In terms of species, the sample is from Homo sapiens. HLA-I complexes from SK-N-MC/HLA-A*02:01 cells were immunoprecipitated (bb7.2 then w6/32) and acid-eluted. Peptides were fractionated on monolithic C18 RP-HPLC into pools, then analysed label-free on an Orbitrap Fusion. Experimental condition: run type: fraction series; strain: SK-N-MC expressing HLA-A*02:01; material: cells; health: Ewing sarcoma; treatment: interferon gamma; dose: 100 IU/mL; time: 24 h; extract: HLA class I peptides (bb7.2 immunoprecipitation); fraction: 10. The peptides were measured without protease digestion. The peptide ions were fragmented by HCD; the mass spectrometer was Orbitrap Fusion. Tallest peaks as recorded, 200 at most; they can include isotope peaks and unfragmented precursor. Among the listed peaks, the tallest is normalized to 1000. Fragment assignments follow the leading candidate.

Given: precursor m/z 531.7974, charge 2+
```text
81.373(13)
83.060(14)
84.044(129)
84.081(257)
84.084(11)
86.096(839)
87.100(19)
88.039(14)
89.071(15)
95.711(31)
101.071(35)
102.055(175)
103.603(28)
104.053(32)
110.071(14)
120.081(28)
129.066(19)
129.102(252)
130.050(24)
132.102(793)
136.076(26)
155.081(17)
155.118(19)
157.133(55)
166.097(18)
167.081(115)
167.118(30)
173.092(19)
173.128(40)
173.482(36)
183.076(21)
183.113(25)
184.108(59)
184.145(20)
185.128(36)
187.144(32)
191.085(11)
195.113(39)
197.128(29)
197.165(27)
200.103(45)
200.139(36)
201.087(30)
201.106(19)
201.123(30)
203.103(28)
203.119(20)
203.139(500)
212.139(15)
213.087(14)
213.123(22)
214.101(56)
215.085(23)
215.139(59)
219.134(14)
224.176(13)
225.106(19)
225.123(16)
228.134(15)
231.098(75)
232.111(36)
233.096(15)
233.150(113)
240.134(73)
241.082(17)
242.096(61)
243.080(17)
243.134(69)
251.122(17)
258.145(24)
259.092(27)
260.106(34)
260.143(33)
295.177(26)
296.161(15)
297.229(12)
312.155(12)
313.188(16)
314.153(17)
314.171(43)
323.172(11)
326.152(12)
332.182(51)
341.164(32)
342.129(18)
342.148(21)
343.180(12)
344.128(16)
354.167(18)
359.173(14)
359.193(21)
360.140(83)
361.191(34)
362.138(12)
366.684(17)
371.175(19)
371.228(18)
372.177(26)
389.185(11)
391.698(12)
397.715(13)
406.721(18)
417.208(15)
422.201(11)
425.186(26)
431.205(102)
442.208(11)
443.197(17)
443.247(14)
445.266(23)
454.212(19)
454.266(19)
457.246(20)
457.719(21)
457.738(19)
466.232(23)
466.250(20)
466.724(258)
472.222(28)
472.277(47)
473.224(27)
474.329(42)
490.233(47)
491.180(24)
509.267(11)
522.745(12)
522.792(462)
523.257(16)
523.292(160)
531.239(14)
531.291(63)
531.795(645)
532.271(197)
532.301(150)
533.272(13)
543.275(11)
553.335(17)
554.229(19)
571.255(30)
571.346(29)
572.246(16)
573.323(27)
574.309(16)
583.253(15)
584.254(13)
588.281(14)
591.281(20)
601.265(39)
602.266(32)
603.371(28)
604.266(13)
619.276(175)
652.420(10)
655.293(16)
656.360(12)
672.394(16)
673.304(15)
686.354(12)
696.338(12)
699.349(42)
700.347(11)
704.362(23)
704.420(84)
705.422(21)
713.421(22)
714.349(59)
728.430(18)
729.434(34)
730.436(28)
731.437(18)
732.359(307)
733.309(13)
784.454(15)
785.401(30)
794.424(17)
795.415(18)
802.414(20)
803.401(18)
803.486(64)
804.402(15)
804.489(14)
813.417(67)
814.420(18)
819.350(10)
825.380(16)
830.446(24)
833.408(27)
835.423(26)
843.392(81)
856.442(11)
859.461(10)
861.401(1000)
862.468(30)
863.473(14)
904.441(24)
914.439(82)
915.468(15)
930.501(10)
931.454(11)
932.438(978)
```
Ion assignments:
- y1, 132.102
- y2, 233.150
- y4, 474.329
- y5, 603.371
- y6, 704.420
- y7, 803.486
- b2, 260.106
- b3, 359.173
- b7, 830.446
- b8++, 466.250
- y2-H2O, 215.139
- b2-H2O, 242.096
- b2-NH3, 243.080
- b3-H2O, 341.164
- b3-NH3, 342.148
- b4-H2O, 442.208
- b4-NH3, 443.197
- b5-H2O, 571.255
- b6-H2O, 699.349
- b7-NH3, 813.417
- b7-H2O++, 406.721
- b8-H2O++, 457.246
- b8-NH3++, 457.738
- a1, 101.071
- a2, 232.111
- p-H2O++, 522.792
- p++, 531.795
- int TEK, 359.193
- int EKI, 371.228
- int TEKI, 472.277
- imm. E-H2O, 84.044
- imm. K-NH3, 84.081
- imm. L/I, 86.096
- imm. E, 102.055
- imm. M, 104.053
- imm. L/I M+1, 87.100
- p-H2O++ M+1, 523.292
- p++ M+1, 532.301
- b6-H2O M+1, 700.347
- y6 M+1, 705.422
- y7 M+1, 804.489
- b7-NH3 M+1, 814.420
What it could be: {"QMVTEKITL": "confident, 99%"}
Precursor mass error: +1.1 ppm
Explained intensity: 39%
Species: Homo sapiens
Apparently also in the isolation window: KMTEELEAL/2 at m/z 532.27, with y2 203.139, b2 260.143, y3 332.182, b3 361.191, y4 445.266, b4 490.233, y5 574.309, b5 619.276, b6 732.359, y7 804.402, b7 861.401, b8 932.438